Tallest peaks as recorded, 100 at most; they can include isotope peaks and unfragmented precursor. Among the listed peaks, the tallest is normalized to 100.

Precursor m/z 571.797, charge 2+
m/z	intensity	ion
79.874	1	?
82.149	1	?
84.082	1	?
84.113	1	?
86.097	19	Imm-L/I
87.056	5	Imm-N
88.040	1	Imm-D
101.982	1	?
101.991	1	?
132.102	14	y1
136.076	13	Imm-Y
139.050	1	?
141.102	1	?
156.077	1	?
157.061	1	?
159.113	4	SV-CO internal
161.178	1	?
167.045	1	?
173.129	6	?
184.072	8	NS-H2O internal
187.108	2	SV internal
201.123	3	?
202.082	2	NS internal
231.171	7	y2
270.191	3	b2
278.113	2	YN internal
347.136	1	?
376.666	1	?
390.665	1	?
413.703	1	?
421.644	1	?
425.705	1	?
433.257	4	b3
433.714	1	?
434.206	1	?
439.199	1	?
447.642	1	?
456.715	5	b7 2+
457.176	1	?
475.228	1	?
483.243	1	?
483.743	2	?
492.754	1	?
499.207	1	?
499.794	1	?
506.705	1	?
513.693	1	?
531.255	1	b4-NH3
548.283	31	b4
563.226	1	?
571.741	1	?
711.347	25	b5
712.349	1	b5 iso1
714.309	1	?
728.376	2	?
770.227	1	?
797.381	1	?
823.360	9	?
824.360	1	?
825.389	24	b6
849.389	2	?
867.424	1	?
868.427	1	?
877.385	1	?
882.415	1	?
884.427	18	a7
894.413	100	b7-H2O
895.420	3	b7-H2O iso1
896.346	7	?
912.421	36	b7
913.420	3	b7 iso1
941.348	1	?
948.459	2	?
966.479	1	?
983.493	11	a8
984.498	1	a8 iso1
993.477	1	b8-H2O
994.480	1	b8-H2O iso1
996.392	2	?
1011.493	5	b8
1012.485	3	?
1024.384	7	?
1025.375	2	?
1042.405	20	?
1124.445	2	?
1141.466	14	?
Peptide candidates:
* RIYDYNSVI (0.99)
Modifications: none; Theoretical neutral mass: 1141.5768 Da; Matched intensity: 76%; Cleavages seen: 7 of 8; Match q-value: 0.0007; Protein: Sorting nexin-9 (SNX9, Q9Y5X1); Neutral mass: 1141.579 Da

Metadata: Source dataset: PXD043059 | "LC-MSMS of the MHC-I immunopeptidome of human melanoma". Material from Homo sapiens was analysed. Conditions of this sample: extract: MHC class I immunoprecipitated peptides. The peptides under study were measured in the absence of a protease digestion step. The measurements were made on orbitrap.